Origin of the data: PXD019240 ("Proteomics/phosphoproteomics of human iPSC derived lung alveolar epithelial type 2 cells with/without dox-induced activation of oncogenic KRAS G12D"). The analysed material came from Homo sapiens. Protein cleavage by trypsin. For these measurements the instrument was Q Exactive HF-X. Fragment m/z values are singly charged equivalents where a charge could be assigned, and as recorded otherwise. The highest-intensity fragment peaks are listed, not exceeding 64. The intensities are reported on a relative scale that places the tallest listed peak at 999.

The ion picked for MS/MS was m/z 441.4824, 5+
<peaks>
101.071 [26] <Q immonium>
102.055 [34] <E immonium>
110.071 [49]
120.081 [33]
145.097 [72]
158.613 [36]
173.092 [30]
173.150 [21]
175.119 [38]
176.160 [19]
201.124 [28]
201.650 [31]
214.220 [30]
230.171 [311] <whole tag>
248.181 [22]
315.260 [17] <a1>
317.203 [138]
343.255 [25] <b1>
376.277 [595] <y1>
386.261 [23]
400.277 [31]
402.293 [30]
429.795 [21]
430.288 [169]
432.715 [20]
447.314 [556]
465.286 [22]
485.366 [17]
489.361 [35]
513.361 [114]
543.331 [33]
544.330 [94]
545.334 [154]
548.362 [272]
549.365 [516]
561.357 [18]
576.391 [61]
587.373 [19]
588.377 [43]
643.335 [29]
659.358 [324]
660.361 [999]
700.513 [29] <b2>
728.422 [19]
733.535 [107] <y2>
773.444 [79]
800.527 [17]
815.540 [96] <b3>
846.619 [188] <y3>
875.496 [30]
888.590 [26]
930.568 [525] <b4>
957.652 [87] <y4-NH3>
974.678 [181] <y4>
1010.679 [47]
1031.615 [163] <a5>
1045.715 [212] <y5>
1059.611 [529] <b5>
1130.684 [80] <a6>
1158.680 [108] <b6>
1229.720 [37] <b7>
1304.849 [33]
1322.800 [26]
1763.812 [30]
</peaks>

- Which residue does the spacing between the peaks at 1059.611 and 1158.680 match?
  The gap amounts to 99.069; the matching residue is valine (V) at residue mass 99.068.

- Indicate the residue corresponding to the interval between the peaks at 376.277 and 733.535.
  Gap 357.258: lysine (K) with a TMT 6/10/11-plex tag, residue mass 357.258.

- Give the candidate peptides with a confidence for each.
  * [TMT6plex]-LK[TMT6plex]DDEVAQLK[TMT6plex]K[TMT6plex]	0.99

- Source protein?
  L-lactate dehydrogenase B chain (LDHB, P07195), residues 309 to 319.

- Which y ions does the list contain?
  y1, y2, y3, y4 and y5.

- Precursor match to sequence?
  The m/z should be 441.4825 in theory, so the error is -0.1 ppm.